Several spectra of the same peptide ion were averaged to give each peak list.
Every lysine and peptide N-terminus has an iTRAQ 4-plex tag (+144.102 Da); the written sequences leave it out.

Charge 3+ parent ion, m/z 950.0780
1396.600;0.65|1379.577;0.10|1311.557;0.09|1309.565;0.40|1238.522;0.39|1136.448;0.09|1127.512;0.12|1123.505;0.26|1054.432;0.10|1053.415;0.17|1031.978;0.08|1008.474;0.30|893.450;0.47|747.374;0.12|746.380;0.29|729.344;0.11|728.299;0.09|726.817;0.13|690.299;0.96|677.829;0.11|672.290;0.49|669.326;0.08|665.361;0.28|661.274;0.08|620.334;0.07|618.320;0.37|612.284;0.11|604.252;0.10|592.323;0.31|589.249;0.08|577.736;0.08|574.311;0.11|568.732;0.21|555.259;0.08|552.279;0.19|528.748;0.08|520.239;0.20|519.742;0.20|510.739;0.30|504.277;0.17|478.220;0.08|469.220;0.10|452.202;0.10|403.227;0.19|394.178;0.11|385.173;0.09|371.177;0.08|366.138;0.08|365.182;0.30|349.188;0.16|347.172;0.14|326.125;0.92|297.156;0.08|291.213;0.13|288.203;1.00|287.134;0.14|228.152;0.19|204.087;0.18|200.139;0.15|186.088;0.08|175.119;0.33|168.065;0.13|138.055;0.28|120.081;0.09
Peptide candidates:
#1 T(ph)PPS(ph)TPPATANLSADDDFQNTDLR | tentative, 55%
#2 T(ph)PPST(ph)PPATANLSADDDFQNTDLR | tentative, 40%
Taxon: Mus musculus
Fragment annotation, taking the likeliest candidate:
m/z 175.119: y1 +R
m/z 288.203: y2 +L
m/z 403.227: y3 +D
m/z 504.277: y4 +T
m/z 618.320: y5 +N
m/z 746.380: y6 +Q
m/z 893.450: y7 +F
m/z 1008.474: y8 +D
m/z 1123.505: y9 +D
m/z 1238.522: y10 +D
m/z 1309.565: y11 +A
m/z 1396.600: y12 +S
m/z 326.125: b1 +T(ph)
m/z 1053.415: b8
m/z 729.344: y6-NH3
m/z 365.182: y6-NH3++
m/z 1379.577: y12-NH3
m/z 589.249: b4-H3PO4
m/z 690.299: b5-H3PO4
m/z 1136.448: b9-H2O
m/z 1127.512: b10-H3PO4
m/z 186.088: int AN
m/z 287.134: int TAN
m/z 552.279: int PPATAN
m/z 120.081: imm. F
m/z 747.374: y6 M+1
m/z 1054.432: b8 M+1

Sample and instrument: The sample comes from Mus musculus. Peptides were fragmented with HCD.